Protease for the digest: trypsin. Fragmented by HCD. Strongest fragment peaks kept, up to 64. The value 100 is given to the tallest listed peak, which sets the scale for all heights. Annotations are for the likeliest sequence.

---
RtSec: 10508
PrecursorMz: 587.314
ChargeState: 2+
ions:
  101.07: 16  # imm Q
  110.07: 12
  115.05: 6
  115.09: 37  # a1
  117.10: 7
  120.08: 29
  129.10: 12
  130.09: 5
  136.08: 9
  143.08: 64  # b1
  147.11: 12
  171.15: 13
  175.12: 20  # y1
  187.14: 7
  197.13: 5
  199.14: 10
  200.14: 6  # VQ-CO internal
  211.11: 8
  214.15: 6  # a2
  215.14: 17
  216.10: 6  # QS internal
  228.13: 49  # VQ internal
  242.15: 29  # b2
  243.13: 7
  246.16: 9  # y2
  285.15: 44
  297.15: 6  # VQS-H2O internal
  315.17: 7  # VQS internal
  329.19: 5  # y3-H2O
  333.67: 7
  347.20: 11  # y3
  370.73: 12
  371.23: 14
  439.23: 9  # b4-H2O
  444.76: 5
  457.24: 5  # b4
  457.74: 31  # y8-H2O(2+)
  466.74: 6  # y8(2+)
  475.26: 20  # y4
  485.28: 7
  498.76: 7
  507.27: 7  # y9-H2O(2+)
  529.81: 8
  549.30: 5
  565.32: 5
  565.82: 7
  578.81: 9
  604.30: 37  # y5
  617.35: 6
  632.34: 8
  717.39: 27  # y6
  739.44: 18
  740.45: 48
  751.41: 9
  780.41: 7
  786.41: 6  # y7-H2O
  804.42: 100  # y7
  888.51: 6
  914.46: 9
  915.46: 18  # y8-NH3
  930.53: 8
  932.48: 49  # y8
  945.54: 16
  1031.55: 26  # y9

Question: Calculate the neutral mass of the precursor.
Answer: First m/z − 1.00728, then × 2: 1172.613 Da.

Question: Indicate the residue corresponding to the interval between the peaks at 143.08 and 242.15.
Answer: That is a gap of 99.07, so it matches valine (V) (residue mass 99.07).

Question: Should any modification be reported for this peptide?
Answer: Yes: carbamylation on the N-terminus.

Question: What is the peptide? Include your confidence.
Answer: [Carbamyl]-VVQSLEQTAR, probability 0.99

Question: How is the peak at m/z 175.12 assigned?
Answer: Assignment for m/z 175.12: y1, i.e. the last residue (R), charge 1+.